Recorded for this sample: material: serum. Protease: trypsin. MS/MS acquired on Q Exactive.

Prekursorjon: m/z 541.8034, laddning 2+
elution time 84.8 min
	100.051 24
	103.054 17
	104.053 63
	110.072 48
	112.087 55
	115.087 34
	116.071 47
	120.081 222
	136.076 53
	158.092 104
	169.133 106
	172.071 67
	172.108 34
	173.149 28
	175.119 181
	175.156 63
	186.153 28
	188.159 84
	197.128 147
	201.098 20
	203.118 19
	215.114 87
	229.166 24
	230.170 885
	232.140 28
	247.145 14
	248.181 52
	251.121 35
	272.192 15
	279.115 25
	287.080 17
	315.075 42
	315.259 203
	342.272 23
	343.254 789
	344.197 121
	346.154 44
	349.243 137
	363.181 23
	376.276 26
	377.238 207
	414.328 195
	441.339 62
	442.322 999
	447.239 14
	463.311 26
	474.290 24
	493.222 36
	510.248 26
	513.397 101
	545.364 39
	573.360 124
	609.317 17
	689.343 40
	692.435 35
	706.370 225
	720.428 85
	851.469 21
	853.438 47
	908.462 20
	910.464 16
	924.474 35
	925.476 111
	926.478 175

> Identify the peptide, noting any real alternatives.
(tmt)-FPVFMGR
Probability: 99%

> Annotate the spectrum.
104.053 [imm M], 112.087 [imm R-NH3], 120.081 [imm F], 158.092 [y1-NH3], 175.119 [y1], 215.114 [y2-NH3], 230.170 [intact tag], 232.140 [y2], 344.197 [int. PVF], 346.154 [y3-NH3], 349.243 [a1], 363.181 [y3], 377.238 [b1], 474.290 [b2], 493.222 [y4-NH3], 510.248 [y4], 545.364 [a3], 573.360 [b3], 609.317 [y5], 689.343 [y6-NH3], 692.435 [a4], 706.370 [y6], 720.428 [b4], 851.469 [b5]